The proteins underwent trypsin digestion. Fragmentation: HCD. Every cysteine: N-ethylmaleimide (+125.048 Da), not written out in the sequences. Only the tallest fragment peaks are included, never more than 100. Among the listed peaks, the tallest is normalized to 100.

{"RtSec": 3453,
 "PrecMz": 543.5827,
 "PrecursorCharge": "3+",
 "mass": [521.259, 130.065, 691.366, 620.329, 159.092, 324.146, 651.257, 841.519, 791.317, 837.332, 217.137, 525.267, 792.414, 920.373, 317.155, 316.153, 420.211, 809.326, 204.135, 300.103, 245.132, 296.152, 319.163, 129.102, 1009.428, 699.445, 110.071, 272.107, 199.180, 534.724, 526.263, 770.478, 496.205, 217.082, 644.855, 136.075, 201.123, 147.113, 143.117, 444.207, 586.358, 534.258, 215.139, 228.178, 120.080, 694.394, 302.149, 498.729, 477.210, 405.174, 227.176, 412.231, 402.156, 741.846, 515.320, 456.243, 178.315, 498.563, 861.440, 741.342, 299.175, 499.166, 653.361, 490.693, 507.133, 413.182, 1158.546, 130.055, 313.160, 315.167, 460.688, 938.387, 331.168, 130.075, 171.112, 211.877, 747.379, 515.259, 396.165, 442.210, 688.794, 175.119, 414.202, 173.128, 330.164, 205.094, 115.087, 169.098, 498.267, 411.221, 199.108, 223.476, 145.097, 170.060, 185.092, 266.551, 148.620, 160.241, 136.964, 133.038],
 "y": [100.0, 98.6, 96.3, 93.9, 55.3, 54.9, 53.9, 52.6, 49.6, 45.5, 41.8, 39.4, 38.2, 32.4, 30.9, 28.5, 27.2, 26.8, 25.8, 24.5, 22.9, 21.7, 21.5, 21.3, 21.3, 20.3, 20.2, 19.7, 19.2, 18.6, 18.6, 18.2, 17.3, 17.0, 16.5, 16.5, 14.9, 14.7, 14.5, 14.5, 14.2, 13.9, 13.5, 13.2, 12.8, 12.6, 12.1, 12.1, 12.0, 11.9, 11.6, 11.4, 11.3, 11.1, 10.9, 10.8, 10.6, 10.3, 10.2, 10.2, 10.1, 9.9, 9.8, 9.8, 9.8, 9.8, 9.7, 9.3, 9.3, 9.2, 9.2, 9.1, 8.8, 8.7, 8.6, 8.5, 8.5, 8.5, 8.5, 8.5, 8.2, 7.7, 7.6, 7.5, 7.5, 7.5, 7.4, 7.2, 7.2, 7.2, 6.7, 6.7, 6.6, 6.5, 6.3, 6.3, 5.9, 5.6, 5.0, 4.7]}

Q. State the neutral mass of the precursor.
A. 1627.726 Da, from (m/z − 1.00728) × 3.

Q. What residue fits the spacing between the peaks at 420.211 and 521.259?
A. With a residue mass of 101.048, threonine (T) matches the gap of 101.048.

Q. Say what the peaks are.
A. y1 = 147.11 | y2 = 204.14 | y3 = 319.16 | y4 = 420.21 | y5 = 521.26 | y6 = 620.33 | y7 = 691.37 | y8 = 792.41 | b2 = 324.15 | b5 = 651.26 | b6 = 837.33 | b7 = 938.39 | b8 = 1009.43 | y1-H2O = 129.10 | b7-H2O = 920.37 | b7-H2O 2+ = 460.69 | b8-H2O 2+ = 496.21 | a2 = 296.15 | Imm-H = 110.07 | Imm-W = 159.09

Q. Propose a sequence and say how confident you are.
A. HWPDDWTAVTTDGK
P(correct): 99%
Alternatives: n/a

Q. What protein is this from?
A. Methionine aminopeptidase (Rt10032_c16g5725, A0A511KMV2, Rhodotorula toruloides), residues 405 to 418; number of other genes with the same peptide: 3.

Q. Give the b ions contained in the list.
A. b2, b5, b6, b7 and b8.

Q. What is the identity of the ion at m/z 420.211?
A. m/z 420.211: y4, the last 4 residues (TDGK), charge 1+.

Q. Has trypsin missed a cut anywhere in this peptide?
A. None present.